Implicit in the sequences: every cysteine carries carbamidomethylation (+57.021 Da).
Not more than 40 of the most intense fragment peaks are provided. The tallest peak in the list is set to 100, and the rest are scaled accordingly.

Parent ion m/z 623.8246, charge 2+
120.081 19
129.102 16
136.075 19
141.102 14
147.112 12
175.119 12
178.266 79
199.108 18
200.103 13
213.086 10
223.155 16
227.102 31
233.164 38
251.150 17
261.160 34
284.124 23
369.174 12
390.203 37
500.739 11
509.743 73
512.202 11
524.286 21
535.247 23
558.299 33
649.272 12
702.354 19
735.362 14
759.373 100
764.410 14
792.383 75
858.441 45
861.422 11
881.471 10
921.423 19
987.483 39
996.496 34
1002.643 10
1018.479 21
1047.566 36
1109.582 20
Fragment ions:
y1	147.112
y8	881.471
y9	996.496
y10	1109.582
b2	251.150
b7^2+	390.203
y1-18	129.102
a2	223.155
imm(Y)	136.075
Candidates:
1) HLDLSNVTGYK, confident
Modifications: none | Formula: C55H87N15O18 | Explained intensity: 17% | Backbone bonds with an ion: 5 of 10 | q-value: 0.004 | Precursor neutral mass: 1245.635 Da

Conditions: Experimental condition: organism: Papio (baboon). The protease used was trypsin. How were the spectra acquired? On Orbitrap Fusion Lumos, using HCD.